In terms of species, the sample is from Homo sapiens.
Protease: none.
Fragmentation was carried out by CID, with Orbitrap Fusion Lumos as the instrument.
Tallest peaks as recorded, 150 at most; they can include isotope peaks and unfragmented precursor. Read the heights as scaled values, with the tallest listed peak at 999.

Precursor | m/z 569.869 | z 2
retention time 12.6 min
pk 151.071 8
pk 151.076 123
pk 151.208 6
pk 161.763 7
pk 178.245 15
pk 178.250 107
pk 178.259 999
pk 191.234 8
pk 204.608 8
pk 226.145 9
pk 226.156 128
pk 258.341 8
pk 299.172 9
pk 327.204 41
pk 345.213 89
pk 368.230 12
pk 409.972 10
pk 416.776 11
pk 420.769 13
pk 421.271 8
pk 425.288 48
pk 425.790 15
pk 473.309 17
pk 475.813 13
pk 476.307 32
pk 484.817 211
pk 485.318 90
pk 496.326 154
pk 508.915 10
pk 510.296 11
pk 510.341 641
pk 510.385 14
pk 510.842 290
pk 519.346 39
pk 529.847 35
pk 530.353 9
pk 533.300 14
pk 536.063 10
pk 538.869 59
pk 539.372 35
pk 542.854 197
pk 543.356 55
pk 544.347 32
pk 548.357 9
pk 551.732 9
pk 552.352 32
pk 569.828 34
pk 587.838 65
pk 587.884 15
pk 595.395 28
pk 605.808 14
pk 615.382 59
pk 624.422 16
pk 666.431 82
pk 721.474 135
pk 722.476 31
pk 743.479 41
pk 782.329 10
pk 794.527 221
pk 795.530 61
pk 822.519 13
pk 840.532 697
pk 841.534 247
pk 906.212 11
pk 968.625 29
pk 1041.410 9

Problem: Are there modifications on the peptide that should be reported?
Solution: No modification to report.

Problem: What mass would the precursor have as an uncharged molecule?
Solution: Using (m/z − 1.00728) × 2, the mass is 1137.723 Da.

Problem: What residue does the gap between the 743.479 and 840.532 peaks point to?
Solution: gap=97.053; residue=proline (P); residue mass=97.053

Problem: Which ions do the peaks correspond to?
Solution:
y3: 345.21
y4: 473.31
y5: 544.35
y6: 615.38
y7: 743.48
y8: 840.53
y8^2: 420.77
y9: 968.63
y9^2: 484.82
b6: 595.40
b7: 666.43
b8: 794.53
b10^2: 510.34
y3-H2O: 327.20
y8-H2O: 822.52
y9-H2O^2: 475.81
y9-NH3^2: 476.31
int. KP: 226.16
int. PKAA: 368.23
int. KPKA: 425.29
int. PKAAK: 496.33
y8^2 isotope: 421.27
y9^2 isotope: 485.32
b10^2 isotope: 510.84
b8 isotope: 795.53
y8 isotope: 841.53

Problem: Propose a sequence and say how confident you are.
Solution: AVKPKAAKPKT
Probability correct: 0.99

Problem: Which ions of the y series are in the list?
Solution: y3, y4, y5, y6, y7, y8 and y9.

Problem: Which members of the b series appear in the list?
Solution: b6, b7, b8 and b10.

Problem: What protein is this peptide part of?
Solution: Histone H1.4 (H1-4, P10412), residues 193 to 203.

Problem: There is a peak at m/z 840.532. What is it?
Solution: The peak at m/z 840.532 belongs to y8, i.e. the last 8 residues (PKAAKPKT), charge 1+.